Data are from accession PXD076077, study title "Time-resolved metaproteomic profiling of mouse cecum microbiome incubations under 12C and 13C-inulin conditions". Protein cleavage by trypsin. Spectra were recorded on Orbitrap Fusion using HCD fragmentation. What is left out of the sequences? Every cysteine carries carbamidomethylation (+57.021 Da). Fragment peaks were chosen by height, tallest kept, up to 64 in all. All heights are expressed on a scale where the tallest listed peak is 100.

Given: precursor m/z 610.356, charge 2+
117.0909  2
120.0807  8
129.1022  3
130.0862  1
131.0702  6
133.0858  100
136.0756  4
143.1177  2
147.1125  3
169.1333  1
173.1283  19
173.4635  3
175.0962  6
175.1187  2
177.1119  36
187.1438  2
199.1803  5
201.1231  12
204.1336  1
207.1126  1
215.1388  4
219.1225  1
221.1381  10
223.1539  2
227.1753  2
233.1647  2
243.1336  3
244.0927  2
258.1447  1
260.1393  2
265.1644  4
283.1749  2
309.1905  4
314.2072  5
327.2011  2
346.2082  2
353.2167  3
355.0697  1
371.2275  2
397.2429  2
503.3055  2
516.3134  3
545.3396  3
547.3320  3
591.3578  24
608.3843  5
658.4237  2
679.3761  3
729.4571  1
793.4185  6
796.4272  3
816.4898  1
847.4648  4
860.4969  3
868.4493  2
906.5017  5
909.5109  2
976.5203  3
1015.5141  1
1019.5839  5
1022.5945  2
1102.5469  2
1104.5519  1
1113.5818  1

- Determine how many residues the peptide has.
  The peptide is 11 residues long.

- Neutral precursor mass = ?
  The neutral mass is 1218.697 Da, from (m/z − 1.00728) × 2.

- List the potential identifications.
  SILLNYGLAQK (high, 99%)

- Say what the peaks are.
  173.1283 a2
201.1231 b2
793.4185 y7
314.2072 b3
906.5017 y8
1019.5839 y9
136.0756 Y immonium
516.3134 y5
679.3761 y6
129.1022 y1-18
147.1125 y1
346.2082 y3
130.0862 y1-17
258.1447 y2-17

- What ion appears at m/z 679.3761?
  m/z 679.3761 is identified as y6, representing the last 6 residues (YGLAQK), charge 1+.

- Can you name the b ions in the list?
  b2 and b3.

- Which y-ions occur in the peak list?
  y1, y3, y5, y6, y7, y8 and y9.